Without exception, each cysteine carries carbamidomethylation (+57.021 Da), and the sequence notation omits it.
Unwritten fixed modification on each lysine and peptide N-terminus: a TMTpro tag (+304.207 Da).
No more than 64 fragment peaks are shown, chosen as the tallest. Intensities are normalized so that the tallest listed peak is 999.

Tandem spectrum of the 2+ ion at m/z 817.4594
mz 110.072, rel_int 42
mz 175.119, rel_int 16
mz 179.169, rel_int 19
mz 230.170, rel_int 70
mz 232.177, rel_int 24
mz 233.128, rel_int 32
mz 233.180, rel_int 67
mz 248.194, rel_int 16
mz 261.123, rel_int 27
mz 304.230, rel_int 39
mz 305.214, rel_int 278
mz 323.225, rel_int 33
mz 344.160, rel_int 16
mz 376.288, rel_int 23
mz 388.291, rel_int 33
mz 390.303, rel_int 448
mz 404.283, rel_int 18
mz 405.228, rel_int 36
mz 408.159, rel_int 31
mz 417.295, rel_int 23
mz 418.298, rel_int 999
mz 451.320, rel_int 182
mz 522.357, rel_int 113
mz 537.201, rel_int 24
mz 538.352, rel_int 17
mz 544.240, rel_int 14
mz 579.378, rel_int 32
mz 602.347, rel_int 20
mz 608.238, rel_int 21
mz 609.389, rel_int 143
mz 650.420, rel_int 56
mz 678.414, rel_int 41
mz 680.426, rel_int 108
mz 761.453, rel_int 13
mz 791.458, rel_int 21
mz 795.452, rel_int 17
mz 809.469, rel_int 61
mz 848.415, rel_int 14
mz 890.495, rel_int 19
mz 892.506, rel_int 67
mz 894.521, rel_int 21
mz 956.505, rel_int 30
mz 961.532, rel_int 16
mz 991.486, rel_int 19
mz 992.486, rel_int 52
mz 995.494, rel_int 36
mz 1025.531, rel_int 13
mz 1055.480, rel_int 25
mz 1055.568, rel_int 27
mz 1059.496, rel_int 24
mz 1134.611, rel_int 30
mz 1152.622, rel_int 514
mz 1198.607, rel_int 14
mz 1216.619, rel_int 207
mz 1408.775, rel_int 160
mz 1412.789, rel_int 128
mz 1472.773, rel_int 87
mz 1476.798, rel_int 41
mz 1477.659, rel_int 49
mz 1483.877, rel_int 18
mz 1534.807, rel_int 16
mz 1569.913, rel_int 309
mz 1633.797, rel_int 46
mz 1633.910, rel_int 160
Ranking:
1) IPYM[Oxidation]EASAK (confidence 0.99)
Chemical formula: C61[13C]14H122N12[15N]4O21S; Theoretical neutral mass: 1632.9042 Da; Precursor mass error: +0.0 ppm; Intensity explained: 69%; Bonds covered: 7 of 8; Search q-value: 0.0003; Organism: Python bivittatus; Precursor neutral mass: 1632.904 Da; Stretches of unproven order: P2-Y3
Peak assignments:
mz 110.072, rel_int 42, assignment ?
mz 175.119, rel_int 16, assignment ?
mz 179.169, rel_int 19, assignment ?
mz 230.170, rel_int 70, assignment ?
mz 232.177, rel_int 24, assignment ?
mz 233.128, rel_int 32, assignment internal PY-CO
mz 233.180, rel_int 67, assignment ?
mz 248.194, rel_int 16, assignment ?
mz 261.123, rel_int 27, assignment internal PY
mz 304.230, rel_int 39, assignment ?
mz 305.214, rel_int 278, assignment cleaved tag
mz 323.225, rel_int 33, assignment ?
mz 344.160, rel_int 16, assignment ?
mz 376.288, rel_int 23, assignment ?
mz 388.291, rel_int 33, assignment ?
mz 390.303, rel_int 448, assignment a1
mz 404.283, rel_int 18, assignment ?
mz 405.228, rel_int 36, assignment ?
mz 408.159, rel_int 31, assignment internal PYM[Oxidation]
mz 417.295, rel_int 23, assignment ?
mz 418.298, rel_int 999, assignment b1
mz 451.320, rel_int 182, assignment y1
mz 522.357, rel_int 113, assignment y2
mz 537.201, rel_int 24, assignment internal PYM[Oxidation]E
mz 538.352, rel_int 17, assignment ?
mz 544.240, rel_int 14, assignment ?
mz 579.378, rel_int 32, assignment ?
mz 602.347, rel_int 20, assignment ?
mz 608.238, rel_int 21, assignment internal PYM[Oxidation]EA
mz 609.389, rel_int 143, assignment y3
mz 650.420, rel_int 56, assignment a3
mz 678.414, rel_int 41, assignment b3
mz 680.426, rel_int 108, assignment y4
mz 761.453, rel_int 13, assignment b4-CH4SO
mz 791.458, rel_int 21, assignment y5-H2O
mz 795.452, rel_int 17, assignment ?
mz 809.469, rel_int 61, assignment y5
mz 848.415, rel_int 14, assignment ?
mz 890.495, rel_int 19, assignment b5-CH4SO
mz 892.506, rel_int 67, assignment y6-CH4SO
mz 894.521, rel_int 21, assignment ?
mz 956.505, rel_int 30, assignment y6
mz 961.532, rel_int 16, assignment b6-CH4SO
mz 991.486, rel_int 19, assignment ?
mz 992.486, rel_int 52, assignment ?
mz 995.494, rel_int 36, assignment ?
mz 1025.531, rel_int 13, assignment b6
mz 1055.480, rel_int 25, assignment ?
mz 1055.568, rel_int 27, assignment y7-CH4SO
mz 1059.496, rel_int 24, assignment ?
mz 1134.611, rel_int 30, assignment ?
mz 1152.622, rel_int 514, assignment y8-CH4SO
mz 1198.607, rel_int 14, assignment y8-H2O
mz 1216.619, rel_int 207, assignment y8
mz 1408.775, rel_int 160, assignment ?
mz 1412.789, rel_int 128, assignment ?
mz 1472.773, rel_int 87, assignment ?
mz 1476.798, rel_int 41, assignment ?
mz 1477.659, rel_int 49, assignment ?
mz 1483.877, rel_int 18, assignment ?
mz 1534.807, rel_int 16, assignment ?
mz 1569.913, rel_int 309, assignment ?
mz 1633.797, rel_int 46, assignment ?
mz 1633.910, rel_int 160, assignment p

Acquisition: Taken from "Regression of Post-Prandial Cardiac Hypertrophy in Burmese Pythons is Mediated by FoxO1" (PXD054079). Sample from Python bivittatus. Sample details: material: heart ventricle tissue; mixed: pooled feeding timepoints (TMT multiplex). Proteins were proteolysed with trypsin. Instrument | Q Exactive HF-X. Note that fragments of known charge are reported as if singly charged.